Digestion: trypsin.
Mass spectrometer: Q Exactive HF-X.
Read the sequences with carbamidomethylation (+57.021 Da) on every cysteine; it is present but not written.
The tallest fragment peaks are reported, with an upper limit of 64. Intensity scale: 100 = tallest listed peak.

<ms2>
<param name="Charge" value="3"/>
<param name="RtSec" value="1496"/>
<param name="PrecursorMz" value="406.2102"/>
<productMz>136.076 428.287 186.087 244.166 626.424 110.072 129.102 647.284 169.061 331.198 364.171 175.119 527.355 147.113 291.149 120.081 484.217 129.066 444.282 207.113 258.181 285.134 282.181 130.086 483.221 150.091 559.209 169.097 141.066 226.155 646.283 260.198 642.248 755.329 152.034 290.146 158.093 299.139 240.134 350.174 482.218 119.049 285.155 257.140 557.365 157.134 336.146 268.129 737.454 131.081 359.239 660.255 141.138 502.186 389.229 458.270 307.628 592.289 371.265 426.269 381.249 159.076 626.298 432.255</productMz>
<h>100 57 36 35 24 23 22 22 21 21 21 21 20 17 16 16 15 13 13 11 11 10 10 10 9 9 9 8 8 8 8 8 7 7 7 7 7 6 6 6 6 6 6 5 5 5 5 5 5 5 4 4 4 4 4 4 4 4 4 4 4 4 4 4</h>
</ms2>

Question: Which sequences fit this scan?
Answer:
1. HFCGGTLISPK: almost certain, 99%

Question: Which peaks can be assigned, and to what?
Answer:
imm H: 110.072
imm F: 120.081
y1-H2O: 129.102
y1-NH3: 130.086
y1: 147.113
y2-H2O: 226.155
y2: 244.166
a2: 257.140
b2: 285.134
y3: 331.198
y4-H2O: 426.269
y4: 444.282
b4: 502.186
y5: 557.365
b5: 559.209
b6-H2O: 642.248
b6: 660.255
b7-H2O: 755.329

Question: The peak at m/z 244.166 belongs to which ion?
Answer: What appears at m/z 244.166 is y2, namely the last 2 residues (PK), charge 1+.

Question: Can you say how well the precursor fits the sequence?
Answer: Against the calculated m/z of 406.2096, the error is +1.4 ppm.

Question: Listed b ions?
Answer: b2, b4, b5 and b6.

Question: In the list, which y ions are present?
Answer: y1, y2, y3, y4 and y5.